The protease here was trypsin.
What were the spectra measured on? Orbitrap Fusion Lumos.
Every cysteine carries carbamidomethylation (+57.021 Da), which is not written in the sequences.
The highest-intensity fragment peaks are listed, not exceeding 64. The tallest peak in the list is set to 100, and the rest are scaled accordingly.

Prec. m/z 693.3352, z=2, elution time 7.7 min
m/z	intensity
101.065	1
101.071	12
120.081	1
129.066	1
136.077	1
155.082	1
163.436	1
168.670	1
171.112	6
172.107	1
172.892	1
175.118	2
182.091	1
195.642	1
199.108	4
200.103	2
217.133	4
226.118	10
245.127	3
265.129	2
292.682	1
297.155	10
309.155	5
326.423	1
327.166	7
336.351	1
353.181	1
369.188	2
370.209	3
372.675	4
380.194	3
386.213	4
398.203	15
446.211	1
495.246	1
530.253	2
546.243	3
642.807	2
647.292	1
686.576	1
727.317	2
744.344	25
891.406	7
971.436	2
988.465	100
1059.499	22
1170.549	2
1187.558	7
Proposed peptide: TPQAPFPTCPNR
Confidence in the match: high
Mods: only the fixed ones
Calculated monoisotopic mass: 1384.6558 Da
Mass error: +0.1 ppm
Matched intensity: 93%
Bond coverage: 10 of 11
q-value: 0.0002
Residues the ladder does not order: P10-N11
Assignments: y1 at 175.118; y3 at 386.213; y4 at 546.243; y5 at 647.292; y6 at 744.344; y6^2+ at 372.675; y7 at 891.406; y7^2+ at 446.211; y8 at 988.465; y9 at 1059.499; y9^2+ at 530.253; y10 at 1187.558; y11^2+ at 642.807; b2 at 199.108; b3 at 327.166; b4 at 398.203; y3-NH3 at 369.188; y6-NH3 at 727.317; y8-NH3 at 971.436; b3-H2O at 309.155; b4-H2O at 380.194; a2 at 171.112; a4 at 370.209; internal QA-CO at 172.107; internal QA at 200.103; internal PF-CO at 217.133; internal PQ at 226.118; internal PF at 245.127; internal PQA at 297.155; imm Q at 101.071; imm F at 120.081